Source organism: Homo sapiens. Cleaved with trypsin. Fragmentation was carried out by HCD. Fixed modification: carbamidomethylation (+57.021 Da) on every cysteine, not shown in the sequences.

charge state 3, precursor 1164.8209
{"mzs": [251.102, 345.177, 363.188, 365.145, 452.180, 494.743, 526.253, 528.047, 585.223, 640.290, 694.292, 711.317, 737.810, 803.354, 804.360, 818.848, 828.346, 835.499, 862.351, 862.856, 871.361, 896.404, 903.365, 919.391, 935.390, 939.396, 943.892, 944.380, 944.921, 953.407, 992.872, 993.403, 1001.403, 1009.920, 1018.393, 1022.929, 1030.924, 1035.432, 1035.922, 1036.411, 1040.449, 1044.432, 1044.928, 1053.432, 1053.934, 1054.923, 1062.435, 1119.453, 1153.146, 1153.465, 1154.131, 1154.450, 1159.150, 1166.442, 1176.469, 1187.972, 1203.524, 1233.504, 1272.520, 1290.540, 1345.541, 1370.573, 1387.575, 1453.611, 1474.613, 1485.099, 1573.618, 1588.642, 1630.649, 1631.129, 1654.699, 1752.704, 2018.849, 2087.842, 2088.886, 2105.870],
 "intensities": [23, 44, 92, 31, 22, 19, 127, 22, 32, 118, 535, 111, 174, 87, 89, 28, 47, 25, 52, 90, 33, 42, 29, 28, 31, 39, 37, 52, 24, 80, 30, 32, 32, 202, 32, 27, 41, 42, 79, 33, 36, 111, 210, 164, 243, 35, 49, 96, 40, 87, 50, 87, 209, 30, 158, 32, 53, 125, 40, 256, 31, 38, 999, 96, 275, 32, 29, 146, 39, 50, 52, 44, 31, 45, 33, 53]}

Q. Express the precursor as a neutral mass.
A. The calculation (m/z − 1.00728) × 3 returns 3491.441 Da.

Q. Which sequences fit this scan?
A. [Gln->pyro-Glu]-QKGYNHGQGSYSYSNSYNSPGGGGGSDYNYESK
Conf.: 99%

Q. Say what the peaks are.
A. 251.102 int. SY | 345.177 y3-H2O | 363.188 y3 | 365.145 int. YSN | 452.180 int. SYSN | 526.253 y4 | 640.290 y5 | 694.292 y14++ | 711.317 b6 | 737.810 y15++ | 803.354 y6 | 804.360 y6 M+1 | 818.848 b15-H2O++ | 862.351 b16-H2O++ | 862.856 b16-NH3++ | 871.361 b16++ | 896.404 b8 | 943.892 b17-H2O++ | 944.380 b17-NH3++ | 953.407 b9 | 1001.403 b18-NH3++ | 1009.920 b18++ | 1040.449 b10 | 1044.432 y9-H2O | 1044.928 b19-NH3++ | 1053.432 b19++ | 1053.934 b19++ M+1 | 1062.435 y9 | 1119.453 y10 | 1159.150 precursor-NH3+++ | 1176.469 y11 | 1203.524 b11 | 1233.504 y12 | 1272.520 b12-H2O | 1290.540 b12 | 1345.541 b27++ | 1370.573 y14-NH3 | 1387.575 y14 | 1453.611 b13 | 1474.613 y15 | 1588.642 y16 | 1654.699 b15 | 2018.849 b18 | 2087.842 b19-H2O | 2105.870 b19

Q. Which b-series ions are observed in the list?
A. b6, b8, b9, b10, b11, b12, b13, b15, b16, b18, b19 and b27.

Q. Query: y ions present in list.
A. y3, y4, y5, y6, y9, y10, y11, y12, y14, y15 and y16.